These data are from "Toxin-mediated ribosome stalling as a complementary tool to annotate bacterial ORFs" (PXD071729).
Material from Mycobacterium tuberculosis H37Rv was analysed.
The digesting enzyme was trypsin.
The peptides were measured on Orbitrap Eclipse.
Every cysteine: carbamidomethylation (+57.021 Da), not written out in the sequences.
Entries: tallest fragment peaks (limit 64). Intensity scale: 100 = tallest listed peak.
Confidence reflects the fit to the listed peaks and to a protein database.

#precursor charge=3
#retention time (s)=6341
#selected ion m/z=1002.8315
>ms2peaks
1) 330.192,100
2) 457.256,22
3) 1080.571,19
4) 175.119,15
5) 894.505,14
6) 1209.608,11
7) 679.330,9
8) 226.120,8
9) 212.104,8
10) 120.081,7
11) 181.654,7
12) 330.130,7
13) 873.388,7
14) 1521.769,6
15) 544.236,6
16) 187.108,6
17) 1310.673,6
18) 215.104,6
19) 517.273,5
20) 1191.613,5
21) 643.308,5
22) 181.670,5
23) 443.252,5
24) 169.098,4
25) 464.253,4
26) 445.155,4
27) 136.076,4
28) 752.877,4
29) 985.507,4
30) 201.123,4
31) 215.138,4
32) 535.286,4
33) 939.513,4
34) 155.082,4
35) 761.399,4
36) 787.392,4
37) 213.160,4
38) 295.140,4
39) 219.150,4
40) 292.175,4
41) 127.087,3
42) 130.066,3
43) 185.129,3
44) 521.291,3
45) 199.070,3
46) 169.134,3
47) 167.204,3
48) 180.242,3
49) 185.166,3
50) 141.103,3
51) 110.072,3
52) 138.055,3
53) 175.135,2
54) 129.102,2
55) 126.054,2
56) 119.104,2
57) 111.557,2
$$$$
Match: VDDVDVTEVIIATDPNTEGEATATYLVR
P(correct): 0.90
Modified residues: none
Molecular formula: C129H208N32O50
Theoretical neutral mass: 3005.4717 Da
Share of listed intensity explained: 31%
Backbone bonds with an ion: 10 of 27
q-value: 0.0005
Taxon: Mycobacterium tuberculosis
Precursor neutral mass: 3005.473 Da
Fragment annotation: y1 175.119 | y8 894.505 | y10 1080.571 | y11 1209.608 | y12 1310.673 | y14 1521.769 | b2 215.104 | b3 330.130 | b5 544.236 | b8 873.388 | y11-H2O 1191.613 | y14-NH3^2 752.877 | a2 187.108 | int TEVI 443.252 | int DDVD 445.155 | imm(Y) 136.076